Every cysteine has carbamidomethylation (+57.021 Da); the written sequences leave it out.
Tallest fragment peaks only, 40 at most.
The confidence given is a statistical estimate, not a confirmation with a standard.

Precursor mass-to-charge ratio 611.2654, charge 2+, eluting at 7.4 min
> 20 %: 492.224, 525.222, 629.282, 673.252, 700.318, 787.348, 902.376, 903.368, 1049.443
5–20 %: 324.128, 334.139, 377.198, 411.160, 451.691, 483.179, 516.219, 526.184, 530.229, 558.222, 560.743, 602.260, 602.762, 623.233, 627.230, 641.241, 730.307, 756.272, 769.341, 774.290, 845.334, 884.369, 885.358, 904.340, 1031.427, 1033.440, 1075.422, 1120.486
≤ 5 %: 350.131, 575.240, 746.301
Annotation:
* 377.20 = y3 +TEK
* 492.22 = y4 +D
* 629.28 = y5 +H
* 700.32 = y6 +A
* 787.35 = y7 +S
* 902.38 = y8 +D
* 451.69 = y8++
* 1049.44 = y9 +F
* 525.22 = y9++
* 1120.49 = y10 +A
* 560.74 = y10++
* 730.31 = b7
* 845.33 = b8 +D
* 1075.42 = b10 +TE
* 769.34 = y7-H2O
* 884.37 = y8-H2O
* 1031.43 = y9-H2O
* 516.22 = y9-H2O++
* 575.24 = b6-H2O
* 602.26 = prec-H2O++
* 324.13 = int. AHD
* 334.14 = int. AFD
* 350.13 = int. FDS
* 411.16 = int. DSAH
* 483.18 = int. HDTE
* 602.76 = prec-H2O++ isotope
Candidate: TAFDSAHDTEK (near certain, 99%)
Modified residues: none
Molecular formula: C51H76N14O21
Calculated mass: 1220.5309 Da
Backbone bonds with an ion: 9 of 10
Measured neutral mass: 1220.516 Da
Specificity: one end was not made by the enzyme

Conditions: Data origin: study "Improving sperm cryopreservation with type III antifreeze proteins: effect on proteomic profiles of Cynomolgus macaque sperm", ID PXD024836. Sample details: organism: Macaca fascicularis; material: sperm. The protease here was trypsin. MS/MS acquired on timsTOF Pro.